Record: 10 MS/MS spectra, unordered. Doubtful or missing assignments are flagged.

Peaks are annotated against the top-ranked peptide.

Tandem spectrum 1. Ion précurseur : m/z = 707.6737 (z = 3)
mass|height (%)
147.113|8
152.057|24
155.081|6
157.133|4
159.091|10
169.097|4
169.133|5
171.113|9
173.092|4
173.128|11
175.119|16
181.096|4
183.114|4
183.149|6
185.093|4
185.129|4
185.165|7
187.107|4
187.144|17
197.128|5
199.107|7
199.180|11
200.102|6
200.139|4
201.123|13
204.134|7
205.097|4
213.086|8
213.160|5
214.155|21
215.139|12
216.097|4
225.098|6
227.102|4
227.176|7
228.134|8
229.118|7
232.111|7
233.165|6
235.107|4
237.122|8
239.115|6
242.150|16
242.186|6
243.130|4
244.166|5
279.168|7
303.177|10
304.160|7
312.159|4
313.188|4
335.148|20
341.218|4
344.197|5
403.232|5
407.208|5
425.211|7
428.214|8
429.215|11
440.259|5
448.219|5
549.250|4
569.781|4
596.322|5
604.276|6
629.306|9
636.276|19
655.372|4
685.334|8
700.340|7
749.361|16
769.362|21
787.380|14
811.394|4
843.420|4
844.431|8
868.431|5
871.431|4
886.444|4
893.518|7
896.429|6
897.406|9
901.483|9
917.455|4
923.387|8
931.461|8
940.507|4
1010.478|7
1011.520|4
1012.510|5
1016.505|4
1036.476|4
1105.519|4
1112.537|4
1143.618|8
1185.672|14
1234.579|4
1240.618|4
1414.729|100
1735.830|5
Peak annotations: [(175.119, "y1"), (335.148, "y2"), (549.250, "y4"), (636.276, "y5"), (749.361, "y6"), (896.429, "y7"), (225.098, "b2"), (425.211, "b4"), (685.334, "b6"), (897.406, "b8"), (1010.478, "b9"), (407.208, "b4-H2O")]
Top hit: SHTVPYPDITNFLSVDC[Carbamidomethyl]R, probability 0.90
Formula: C93H141N25O30S | Precursor mass error: -0.2 ppm

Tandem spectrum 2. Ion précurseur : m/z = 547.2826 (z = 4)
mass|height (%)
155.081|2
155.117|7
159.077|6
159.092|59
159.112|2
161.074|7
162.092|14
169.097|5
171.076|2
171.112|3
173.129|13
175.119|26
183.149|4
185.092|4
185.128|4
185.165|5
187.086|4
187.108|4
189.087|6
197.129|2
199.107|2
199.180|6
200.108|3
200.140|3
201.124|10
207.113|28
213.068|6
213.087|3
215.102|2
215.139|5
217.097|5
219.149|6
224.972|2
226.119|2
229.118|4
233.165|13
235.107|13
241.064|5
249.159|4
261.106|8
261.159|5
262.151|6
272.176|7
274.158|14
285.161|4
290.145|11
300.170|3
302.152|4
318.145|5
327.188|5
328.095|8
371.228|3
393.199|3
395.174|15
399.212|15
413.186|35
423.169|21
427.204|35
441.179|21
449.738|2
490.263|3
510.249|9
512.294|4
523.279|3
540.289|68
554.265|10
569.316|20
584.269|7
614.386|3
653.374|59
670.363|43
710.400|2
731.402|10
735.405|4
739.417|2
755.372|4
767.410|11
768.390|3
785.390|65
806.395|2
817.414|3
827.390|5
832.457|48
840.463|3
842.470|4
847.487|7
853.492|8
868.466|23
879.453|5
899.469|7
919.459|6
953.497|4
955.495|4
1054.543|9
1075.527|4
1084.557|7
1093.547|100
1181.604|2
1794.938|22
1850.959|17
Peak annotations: [(175.119, "y1"), (262.151, "y2"), (399.212, "y3"), (200.108, "y3^2+"), (512.294, "y4"), (569.316, "y5"), (285.161, "y5^2+"), (670.363, "y6"), (785.390, "y7"), (393.199, "y7^2+"), (449.738, "y8^2+"), (1084.557, "y9"), (1850.959, "y17"), (235.107, "b2"), (217.097, "b2-H2O"), (318.145, "b3-H2O"), (207.113, "a2"), (159.092, "imm. W")]
Top hit: FSTGGTNRPAIWIDTGIHSR, probability 0.99
Formula: C96H148N30O29 | Precursor mass error: -0.7 ppm

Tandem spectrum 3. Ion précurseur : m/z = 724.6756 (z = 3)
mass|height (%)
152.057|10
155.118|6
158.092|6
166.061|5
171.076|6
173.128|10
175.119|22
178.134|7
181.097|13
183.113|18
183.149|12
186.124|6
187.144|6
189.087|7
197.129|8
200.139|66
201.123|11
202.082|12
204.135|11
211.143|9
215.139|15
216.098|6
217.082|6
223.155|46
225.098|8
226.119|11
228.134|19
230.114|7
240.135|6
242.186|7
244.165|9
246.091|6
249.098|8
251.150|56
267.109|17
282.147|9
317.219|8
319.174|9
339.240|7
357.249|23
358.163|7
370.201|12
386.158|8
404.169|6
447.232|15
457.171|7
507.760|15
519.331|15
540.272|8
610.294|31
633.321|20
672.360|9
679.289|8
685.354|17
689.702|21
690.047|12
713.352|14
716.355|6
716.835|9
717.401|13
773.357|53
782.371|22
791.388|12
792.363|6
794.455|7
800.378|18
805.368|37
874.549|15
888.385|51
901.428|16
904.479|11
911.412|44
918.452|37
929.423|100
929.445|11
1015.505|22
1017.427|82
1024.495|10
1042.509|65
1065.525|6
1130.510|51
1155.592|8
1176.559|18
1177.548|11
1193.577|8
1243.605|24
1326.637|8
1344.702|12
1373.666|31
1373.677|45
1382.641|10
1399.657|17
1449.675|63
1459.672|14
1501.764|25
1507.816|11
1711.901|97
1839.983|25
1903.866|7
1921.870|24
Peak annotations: [(175.119, "y1"), (319.174, "y3"), (447.232, "y4"), (610.294, "y5"), (773.357, "y6"), (888.385, "y7"), (1017.427, "y8"), (1130.510, "y9"), (1243.605, "y10"), (1459.672, "y12"), (1921.870, "y16"), (251.150, "b2"), (713.352, "b6"), (800.378, "b7"), (929.423, "b8"), (1042.509, "b9"), (1155.592, "b10"), (1399.657, "b12"), (158.092, "y1-NH3"), (1903.866, "y16-H2O"), (370.201, "b3-H2O"), (782.371, "b7-H2O"), (911.412, "b8-H2O"), (1024.495, "b9-H2O"), (223.155, "a2"), (685.354, "a6"), (901.428, "a8"), (171.076, "internal ST-H2O"), (189.087, "internal ST"), (216.098, "internal QS"), (217.082, "internal SE"), (225.098, "internal HS"), (358.163, "internal LED")]
Top hit: HLHSTHSELLEDYYQSGR, probability 0.99
Formula: C94H138N28O32 | Precursor mass error: +0.8 ppm

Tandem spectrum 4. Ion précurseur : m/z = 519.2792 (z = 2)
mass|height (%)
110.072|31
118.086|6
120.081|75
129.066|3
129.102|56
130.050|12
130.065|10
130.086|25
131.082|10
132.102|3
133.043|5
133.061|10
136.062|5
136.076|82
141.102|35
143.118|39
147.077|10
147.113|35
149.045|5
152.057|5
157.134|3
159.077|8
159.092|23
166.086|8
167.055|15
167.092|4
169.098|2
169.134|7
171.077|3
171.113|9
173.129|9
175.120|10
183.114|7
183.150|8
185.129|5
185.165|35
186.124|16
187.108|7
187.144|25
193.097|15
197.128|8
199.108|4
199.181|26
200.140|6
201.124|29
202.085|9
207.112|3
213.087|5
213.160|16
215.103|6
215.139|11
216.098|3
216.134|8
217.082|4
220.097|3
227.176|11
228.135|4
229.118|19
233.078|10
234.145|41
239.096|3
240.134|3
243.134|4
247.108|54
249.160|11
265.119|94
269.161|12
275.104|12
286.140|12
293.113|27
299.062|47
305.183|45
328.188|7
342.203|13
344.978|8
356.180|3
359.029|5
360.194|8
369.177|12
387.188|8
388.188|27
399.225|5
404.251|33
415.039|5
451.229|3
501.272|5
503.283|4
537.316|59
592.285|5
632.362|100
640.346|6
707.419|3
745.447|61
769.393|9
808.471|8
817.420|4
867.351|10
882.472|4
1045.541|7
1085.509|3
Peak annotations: [(147.113, "y1"), (234.145, "y2"), (305.183, "y3"), (404.251, "y4"), (632.362, "y6"), (745.447, "y7"), (293.113, "b2"), (129.102, "y1-H2O"), (130.086, "y1-NH3"), (216.134, "y2-H2O"), (275.104, "b2-H2O"), (388.188, "b3-H2O"), (501.272, "b4-H2O"), (265.119, "a2"), (286.140, "internal DVA"), (328.188, "internal IDV"), (342.203, "internal LID"), (399.225, "internal IDVA"), (136.076, "imm. Y")]
Top hit: EYLIDVASK, probability 0.99
Formula: C47H76N10O16 | Precursor mass error: -0.2 ppm

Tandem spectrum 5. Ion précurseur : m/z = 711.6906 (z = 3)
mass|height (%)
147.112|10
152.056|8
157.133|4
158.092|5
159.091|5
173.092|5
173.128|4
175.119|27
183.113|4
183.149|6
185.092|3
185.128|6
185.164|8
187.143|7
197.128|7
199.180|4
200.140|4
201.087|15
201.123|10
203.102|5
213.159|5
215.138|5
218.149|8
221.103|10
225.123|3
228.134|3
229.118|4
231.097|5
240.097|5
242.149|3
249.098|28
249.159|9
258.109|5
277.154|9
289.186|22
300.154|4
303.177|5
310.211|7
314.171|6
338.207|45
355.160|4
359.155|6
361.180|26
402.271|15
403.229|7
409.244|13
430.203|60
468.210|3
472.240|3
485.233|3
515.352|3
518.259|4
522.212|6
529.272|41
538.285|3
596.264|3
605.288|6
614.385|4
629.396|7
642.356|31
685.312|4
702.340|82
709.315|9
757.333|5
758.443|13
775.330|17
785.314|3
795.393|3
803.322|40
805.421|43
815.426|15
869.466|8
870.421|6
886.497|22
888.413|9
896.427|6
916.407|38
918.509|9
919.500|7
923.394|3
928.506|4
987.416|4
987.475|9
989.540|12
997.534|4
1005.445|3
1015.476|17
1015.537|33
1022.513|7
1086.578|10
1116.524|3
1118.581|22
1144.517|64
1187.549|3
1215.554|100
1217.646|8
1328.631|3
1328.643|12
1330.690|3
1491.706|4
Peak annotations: [(175.119, "y1"), (403.229, "y3"), (518.259, "y4"), (605.288, "y5"), (702.340, "y6"), (815.426, "y7"), (928.506, "y8"), (1015.537, "y9"), (231.097, "b2"), (359.155, "b3"), (472.240, "b4"), (1005.445, "b9"), (158.092, "y1-NH3"), (685.312, "y6-NH3"), (997.534, "y9-H2O"), (757.333, "b7-H2O"), (987.416, "b9-H2O"), (1187.549, "b11-H2O"), (203.102, "a2")]
Top hit: TEQLTDSTEISLLPSDIDR, probability 0.99
Formula: C89H149N23O37 | Precursor mass error: +0.7 ppm

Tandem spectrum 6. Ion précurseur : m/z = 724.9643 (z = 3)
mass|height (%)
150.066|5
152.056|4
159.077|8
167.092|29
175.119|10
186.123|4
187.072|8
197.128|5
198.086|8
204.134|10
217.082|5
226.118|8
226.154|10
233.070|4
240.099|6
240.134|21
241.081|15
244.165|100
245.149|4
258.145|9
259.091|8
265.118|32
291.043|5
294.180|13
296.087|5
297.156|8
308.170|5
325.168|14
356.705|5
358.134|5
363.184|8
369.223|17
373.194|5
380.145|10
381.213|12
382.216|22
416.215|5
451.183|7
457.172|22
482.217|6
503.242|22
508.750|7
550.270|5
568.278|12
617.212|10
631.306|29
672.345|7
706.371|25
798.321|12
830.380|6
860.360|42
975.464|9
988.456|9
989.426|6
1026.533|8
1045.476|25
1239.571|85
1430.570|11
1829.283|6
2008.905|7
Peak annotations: [(244.165, "y2"), (416.215, "y4"), (503.242, "y5"), (631.306, "y7"), (860.360, "y10"), (989.426, "y11"), (240.134, "b2"), (798.321, "b7"), (226.154, "y2-H2O")]
Top hit: [Gln->pyro-Glu]-QKANEEDEQEEGGDGASGDPK, probability 0.90
Formula: C85H129N25O42 | Precursor mass error: -0.7 ppm

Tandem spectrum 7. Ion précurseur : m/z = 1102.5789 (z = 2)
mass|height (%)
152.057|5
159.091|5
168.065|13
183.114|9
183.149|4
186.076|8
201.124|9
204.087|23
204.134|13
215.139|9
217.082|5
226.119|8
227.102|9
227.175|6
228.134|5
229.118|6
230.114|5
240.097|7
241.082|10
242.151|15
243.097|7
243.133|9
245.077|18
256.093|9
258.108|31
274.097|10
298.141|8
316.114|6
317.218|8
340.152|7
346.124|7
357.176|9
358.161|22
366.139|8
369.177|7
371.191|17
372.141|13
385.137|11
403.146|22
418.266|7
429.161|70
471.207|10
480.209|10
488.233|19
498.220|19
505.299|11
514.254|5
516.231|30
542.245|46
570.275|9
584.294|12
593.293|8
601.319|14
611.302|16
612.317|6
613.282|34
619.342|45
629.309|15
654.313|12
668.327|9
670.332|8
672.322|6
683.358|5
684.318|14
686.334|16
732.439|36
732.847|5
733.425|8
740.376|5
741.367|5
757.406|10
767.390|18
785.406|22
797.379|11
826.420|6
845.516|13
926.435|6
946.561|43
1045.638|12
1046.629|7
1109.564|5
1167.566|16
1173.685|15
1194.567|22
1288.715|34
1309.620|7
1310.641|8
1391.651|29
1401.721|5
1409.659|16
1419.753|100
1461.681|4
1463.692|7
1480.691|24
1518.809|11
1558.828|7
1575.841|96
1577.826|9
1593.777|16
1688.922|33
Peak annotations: [(204.134, "y2"), (317.218, "y3"), (418.266, "y4"), (505.299, "y5"), (619.342, "y6"), (845.516, "y8"), (946.561, "y9"), (1045.638, "y10"), (1173.685, "y11"), (1288.715, "y12"), (1419.753, "y13"), (1518.809, "y14"), (1575.841, "y15"), (1688.922, "y16"), (403.146, "b4"), (516.231, "b5"), (629.309, "b6"), (686.334, "b7"), (785.406, "b8"), (1558.828, "y15-NH3"), (256.093, "b3-H2O"), (385.137, "b4-H2O"), (498.220, "b5-H2O"), (611.302, "b6-H2O"), (668.327, "b7-H2O"), (767.390, "b8-H2O"), (488.233, "a5"), (601.319, "a6"), (757.406, "a8"), (183.114, "internal VT-H2O"), (201.124, "internal VT"), (215.139, "internal TI"), (217.082, "internal TD"), (227.175, "internal LL"), (228.134, "internal QV"), (243.133, "internal EL"), (245.077, "internal DE"), (340.152, "internal DEL-H2O"), (346.124, "internal TDE"), (358.161, "internal DEL")]
Top hit: GTDELLGVMDQVTIINSTLGK, probability 0.99
Formula: C94H162N24O34S | Precursor mass error: +1.2 ppm

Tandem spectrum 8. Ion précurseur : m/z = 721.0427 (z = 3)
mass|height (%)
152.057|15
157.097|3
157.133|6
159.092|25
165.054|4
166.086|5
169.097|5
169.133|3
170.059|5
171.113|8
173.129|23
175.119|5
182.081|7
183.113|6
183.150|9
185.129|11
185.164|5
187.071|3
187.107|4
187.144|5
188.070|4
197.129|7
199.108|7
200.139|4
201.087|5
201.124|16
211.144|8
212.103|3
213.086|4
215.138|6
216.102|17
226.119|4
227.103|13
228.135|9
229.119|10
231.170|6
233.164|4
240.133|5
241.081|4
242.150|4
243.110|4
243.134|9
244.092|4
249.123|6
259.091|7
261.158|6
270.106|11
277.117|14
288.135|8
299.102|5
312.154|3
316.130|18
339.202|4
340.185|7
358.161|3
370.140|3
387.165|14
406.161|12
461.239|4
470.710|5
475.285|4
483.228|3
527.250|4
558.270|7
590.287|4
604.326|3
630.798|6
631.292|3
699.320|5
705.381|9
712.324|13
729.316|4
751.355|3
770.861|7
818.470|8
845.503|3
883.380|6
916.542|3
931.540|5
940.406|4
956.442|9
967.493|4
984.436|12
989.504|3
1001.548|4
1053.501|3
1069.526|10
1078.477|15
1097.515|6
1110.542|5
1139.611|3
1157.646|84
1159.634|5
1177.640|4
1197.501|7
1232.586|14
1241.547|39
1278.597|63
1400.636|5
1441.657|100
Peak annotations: [(475.285, "y4"), (604.326, "y5"), (705.381, "y6"), (818.470, "y7"), (931.540, "y8"), (1157.646, "y10"), (316.130, "b2"), (387.165, "b3"), (1139.611, "y10-H2O"), (288.135, "a2"), (159.092, "imm. W")]
Top hit: WEALFEEVPELLTEAEKK, probability 0.90
Formula: C100H153N21O32 | Precursor mass error: +3.3 ppm

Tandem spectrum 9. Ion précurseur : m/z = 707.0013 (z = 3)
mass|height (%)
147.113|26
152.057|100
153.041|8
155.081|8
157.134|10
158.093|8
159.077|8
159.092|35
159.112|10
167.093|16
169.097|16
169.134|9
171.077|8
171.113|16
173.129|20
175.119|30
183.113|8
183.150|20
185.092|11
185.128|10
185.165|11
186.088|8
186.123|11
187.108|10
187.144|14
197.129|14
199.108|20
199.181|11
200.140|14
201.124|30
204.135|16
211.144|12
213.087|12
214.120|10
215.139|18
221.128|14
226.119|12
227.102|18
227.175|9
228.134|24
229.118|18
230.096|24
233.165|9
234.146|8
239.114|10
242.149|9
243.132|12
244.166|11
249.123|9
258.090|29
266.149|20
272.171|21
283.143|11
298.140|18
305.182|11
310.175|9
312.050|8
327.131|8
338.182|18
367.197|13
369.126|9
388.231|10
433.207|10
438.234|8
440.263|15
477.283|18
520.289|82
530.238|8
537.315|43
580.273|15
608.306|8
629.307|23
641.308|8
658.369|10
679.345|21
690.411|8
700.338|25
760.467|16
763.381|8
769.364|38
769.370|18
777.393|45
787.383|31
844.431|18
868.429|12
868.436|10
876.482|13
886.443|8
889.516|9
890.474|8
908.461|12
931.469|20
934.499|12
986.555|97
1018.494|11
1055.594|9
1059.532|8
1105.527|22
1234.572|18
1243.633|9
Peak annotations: [(147.113, "y1"), (234.146, "y2"), (305.182, "y3"), (760.467, "y8"), (889.516, "y9"), (986.555, "y10"), (1243.633, "y12"), (201.124, "y4-NH3^2+"), (159.092, "imm. W")]
Top hit: ESWC[Carbamidomethyl]AIEPC[Carbamidomethyl]PEAASLLASK, probability 0.65

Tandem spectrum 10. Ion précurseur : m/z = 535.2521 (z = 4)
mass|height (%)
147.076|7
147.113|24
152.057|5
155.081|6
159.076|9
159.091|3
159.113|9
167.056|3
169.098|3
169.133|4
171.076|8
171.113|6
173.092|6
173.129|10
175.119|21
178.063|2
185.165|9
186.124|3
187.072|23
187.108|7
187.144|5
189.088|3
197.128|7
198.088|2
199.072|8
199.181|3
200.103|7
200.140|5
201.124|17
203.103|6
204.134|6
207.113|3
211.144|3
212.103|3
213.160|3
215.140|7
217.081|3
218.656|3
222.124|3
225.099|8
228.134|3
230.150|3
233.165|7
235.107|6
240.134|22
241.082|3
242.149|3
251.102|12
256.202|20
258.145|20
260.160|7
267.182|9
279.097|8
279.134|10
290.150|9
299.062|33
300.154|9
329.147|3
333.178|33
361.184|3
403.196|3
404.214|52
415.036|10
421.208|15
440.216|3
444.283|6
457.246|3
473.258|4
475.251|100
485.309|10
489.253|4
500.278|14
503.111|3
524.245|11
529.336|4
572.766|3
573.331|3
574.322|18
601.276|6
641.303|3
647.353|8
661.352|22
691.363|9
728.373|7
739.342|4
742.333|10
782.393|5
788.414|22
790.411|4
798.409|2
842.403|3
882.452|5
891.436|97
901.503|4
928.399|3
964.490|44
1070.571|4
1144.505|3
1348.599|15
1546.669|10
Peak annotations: [(147.113, "y1"), (333.178, "y3"), (404.214, "y4"), (475.251, "y5"), (574.322, "y6"), (661.352, "y7"), (258.145, "b2"), (421.208, "b3"), (1348.599, "b11"), (240.134, "b2-H2O"), (403.196, "b3-H2O"), (572.766, "b9-H2O^2+"), (601.276, "b10-H2O^2+"), (1546.669, "b13-H2O"), (230.150, "a2"), (200.103, "internal AAG"), (242.149, "internal VAA"), (300.154, "internal IGE"), (329.147, "internal AAGE"), (742.333, "internal PC[Carbamidomethyl]HSFI")]
Top hit: EKYPC[Carbamidomethyl]HSFIGEESVAAGEK, probability 0.98
Formula: C93H140N24O32S | Precursor mass error: +0.3 ppm

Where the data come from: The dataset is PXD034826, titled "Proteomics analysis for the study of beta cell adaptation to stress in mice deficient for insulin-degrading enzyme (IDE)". Taxonomy: Mus musculus. Digested with trypsin. Instrument used: timsTOF. Charge deconvolution was applied to those fragments whose charge was readable.